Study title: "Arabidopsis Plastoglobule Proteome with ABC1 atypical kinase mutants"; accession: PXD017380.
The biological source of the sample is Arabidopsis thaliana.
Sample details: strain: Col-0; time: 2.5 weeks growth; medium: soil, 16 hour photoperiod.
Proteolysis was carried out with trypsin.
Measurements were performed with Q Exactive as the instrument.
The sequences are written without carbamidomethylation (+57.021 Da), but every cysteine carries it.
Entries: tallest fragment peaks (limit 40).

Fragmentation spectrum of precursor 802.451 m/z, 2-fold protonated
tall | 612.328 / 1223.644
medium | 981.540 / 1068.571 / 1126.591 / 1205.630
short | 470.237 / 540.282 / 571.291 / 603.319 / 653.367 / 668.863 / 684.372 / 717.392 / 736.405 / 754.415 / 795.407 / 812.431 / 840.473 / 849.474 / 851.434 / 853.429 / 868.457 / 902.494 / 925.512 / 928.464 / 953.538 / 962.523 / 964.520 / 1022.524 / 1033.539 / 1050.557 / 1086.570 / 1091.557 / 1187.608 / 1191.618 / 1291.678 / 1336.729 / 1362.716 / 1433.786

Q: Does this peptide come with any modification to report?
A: No, nothing to report.

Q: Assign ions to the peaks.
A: 470.237 (y4) | 540.282 (internal PGSGLQ) | 571.291 (y5) | 603.319 (y12-18^2) | 612.328 (y12^2) | 668.863 (y13^2) | 684.372 (y6) | 717.392 (y14^2) | 795.407 (y7-17) | 812.431 (y7) | 925.512 (y8) | 964.520 (y9-18) | 1126.591 (y11) | 1205.630 (y12-18) | 1223.644 (y12) | 1336.729 (y13) | 1433.786 (y14)

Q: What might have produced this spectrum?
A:
- AVPIPGSGLQLTNISH	99%

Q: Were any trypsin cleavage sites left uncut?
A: No site was missed.

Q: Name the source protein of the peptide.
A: Chloroplast stem-loop binding protein of 41 kDa a, chloroplastic (CSP41A, Q9LYA9), residues 260 to 275; it is shared, with other genes numbering 4.

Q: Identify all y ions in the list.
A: y4, y5, y6, y7, y8, y11, y12, y13 and y14.

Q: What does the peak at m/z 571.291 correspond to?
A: Ion: y5. m/z: 571.291. Corresponds to the last 5 residues (TNISH), charge 1+.